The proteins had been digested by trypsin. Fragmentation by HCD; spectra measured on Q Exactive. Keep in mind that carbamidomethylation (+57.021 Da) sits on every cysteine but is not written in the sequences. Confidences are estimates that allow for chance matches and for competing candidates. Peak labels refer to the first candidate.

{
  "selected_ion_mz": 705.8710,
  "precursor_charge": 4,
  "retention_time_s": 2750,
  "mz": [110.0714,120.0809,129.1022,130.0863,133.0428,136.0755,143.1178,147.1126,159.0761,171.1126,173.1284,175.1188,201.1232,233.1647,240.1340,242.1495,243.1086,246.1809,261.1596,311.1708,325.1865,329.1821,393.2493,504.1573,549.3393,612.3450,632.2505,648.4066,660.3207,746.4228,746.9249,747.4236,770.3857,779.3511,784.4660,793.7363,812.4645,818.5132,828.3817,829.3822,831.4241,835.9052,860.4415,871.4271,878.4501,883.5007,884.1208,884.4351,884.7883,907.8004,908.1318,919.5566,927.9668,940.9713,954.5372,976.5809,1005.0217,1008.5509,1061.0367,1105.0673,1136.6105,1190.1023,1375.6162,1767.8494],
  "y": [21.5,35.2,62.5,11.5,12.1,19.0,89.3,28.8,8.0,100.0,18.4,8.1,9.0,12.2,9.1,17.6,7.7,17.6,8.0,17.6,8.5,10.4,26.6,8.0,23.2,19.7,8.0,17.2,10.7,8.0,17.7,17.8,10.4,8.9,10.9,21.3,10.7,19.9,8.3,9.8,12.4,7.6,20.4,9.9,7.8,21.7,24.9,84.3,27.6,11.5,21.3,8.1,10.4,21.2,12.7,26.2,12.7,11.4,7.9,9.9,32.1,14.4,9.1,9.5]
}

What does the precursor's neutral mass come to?
2819.455 Da, found by subtracting 1.00728 from the m/z and multiplying the difference by 4.

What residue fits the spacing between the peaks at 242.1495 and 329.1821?
The difference is 87.0326, which corresponds to serine (S), residue mass 87.0320.

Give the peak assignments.
mz,ion
147.1126,y_1
246.1809,y_2
393.2493,y_3
549.3393,y_5
648.4066,y_6
818.5132,y_8
919.5566,y_9
976.5809,y_10
1136.6105,y_11
770.3857,y_14^2
835.9052,y_15^2
1767.8494,y_16
884.4351,y_16^2
940.9713,y_17^2
1005.0217,y_18^2
1190.1023,y_22^2
793.7363,y_22^3
831.4241,y_23^3
860.4415,y_24^3
884.1208,y_25^3
907.8004,y_26^3
171.1126,b_2
242.1495,b_3
329.1821,b_4
129.1022,y_1-H2O
130.0863,y_1-NH3
311.1708,b_4-H2O
143.1178,a_2
159.0761,int AS
173.1284,int SI-CO
201.1232,int SI
243.1086,int GNA
504.1573,int PMCD
632.2505,int PMCDK
120.0809,imm F
133.0428,imm C(cam)
908.1318,y_26^3+i

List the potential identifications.
VAASIGNAQKLPMCDKCGTGIVGVFVK
Probability correct: 0.99
Competing matches: none

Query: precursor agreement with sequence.
Calculation gives m/z 705.8697, hence an error of +1.9 ppm.

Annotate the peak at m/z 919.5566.
The ion at m/z 919.5566 is y_9, corresponding to the last 9 residues (TGIVGVFVK), charge 1+.

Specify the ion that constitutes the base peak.
m/z 171.1126 is identified as b_2, representing the first 2 residues (VA), charge 1+.

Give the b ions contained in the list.
b2, b3 and b4.